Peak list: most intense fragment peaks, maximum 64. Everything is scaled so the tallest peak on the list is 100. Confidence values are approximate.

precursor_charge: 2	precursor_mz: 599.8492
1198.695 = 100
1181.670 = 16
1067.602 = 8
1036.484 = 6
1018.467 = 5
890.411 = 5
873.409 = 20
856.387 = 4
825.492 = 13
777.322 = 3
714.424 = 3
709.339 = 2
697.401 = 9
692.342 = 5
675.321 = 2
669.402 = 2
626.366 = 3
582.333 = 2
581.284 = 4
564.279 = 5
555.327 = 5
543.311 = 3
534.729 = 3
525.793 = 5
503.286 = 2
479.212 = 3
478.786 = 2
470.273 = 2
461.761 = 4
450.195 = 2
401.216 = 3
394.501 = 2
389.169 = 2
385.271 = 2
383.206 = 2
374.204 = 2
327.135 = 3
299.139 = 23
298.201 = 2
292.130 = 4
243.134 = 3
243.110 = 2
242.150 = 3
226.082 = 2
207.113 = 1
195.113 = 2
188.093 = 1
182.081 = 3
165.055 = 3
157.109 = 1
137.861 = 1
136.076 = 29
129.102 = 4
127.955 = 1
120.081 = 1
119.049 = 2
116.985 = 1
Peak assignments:
y2-H2O	242.150
y2-NH3	243.134
y3	374.204
b9-NH3^2	461.761
b9^2	470.273
b10-NH3^2	525.793
b5	555.327
b6	626.366
a7	669.402
b7	697.401
b8	825.492
b10	1067.602
parent	1198.695
Hits:
1. RLIGDAAKNQL, very high, 99%
PTMs: none
Elemental formula: C51H91N17O16
Mass error: +0.7 ppm
Matched intensity: 45%
Cleavages seen: 6 of 10
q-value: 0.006
Source protein: Endoplasmic reticulum chaperone BiP (HSPA5, P11021)
Residues: 74-84

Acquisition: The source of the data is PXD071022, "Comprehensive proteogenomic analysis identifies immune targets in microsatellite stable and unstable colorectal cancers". organism=Homo sapiens. The sample: material: primary tumor tissue (colon); clinical group: mucinous adenocarcinoma; extract: HLA class I peptides (W6/32 immunoprecipitation). Prep note: protease digestion skipped. Instrument | Orbitrap Ascend.